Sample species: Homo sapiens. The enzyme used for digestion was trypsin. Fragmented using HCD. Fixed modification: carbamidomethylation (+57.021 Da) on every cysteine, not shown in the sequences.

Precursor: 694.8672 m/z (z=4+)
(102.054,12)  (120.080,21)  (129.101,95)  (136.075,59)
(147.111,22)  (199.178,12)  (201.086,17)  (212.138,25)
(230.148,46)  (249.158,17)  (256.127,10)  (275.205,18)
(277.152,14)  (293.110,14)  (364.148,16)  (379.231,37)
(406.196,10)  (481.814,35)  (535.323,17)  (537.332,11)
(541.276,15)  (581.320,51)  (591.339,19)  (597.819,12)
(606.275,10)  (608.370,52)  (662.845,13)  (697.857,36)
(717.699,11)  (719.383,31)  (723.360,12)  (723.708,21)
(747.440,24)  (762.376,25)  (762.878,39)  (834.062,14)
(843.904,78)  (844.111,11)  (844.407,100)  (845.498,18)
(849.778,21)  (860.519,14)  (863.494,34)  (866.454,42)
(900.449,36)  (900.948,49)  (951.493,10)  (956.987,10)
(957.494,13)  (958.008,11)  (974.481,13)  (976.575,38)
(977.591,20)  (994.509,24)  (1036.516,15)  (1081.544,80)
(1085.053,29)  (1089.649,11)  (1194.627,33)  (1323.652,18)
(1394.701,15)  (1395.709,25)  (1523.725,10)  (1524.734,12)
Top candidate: TKPPLAPGTILYEAELSQFSEDIKK selected as M+1
P(correct): 90%
Formula: C127H203N29O40 | Share of listed intensity explained: 75% | Organism: Homo sapiens | Order not shown by the fragments: T1-K2, P3-L5, P7-T9, A14-E15, S20-I23
Identified fragments:
y14++ M+1: 844.407
y1-H2O: 129.101
y9: 1081.544
y14++: 843.904
Y immonium: 136.075
b6: 608.370
y15++ M+1: 900.948
b2: 230.148
y7: 866.454
y13++ M+1: 762.878
b10: 976.575
int. PPLA: 379.231
y15++: 900.449
y12++: 697.857
b9: 863.494
y10: 1194.627
y6: 719.383
y12 M+1: 1395.709
y13++: 762.376
b2-H2O: 212.138
y8: 994.509
y1: 147.111
F immonium: 120.080
b6-NH3: 591.339
y2: 275.205
int. LY-CO: 249.158
int. EA: 201.086
int. YEA: 364.148
y12: 1394.701
y9++: 541.276
int. YE: 293.110
int. LY: 277.152
y16++ M+1: 957.494
E immonium: 102.054
y10++: 597.819
b5: 537.332
b11: 1089.649
int. LYE: 406.196
y16++: 956.987
int. PGT: 256.127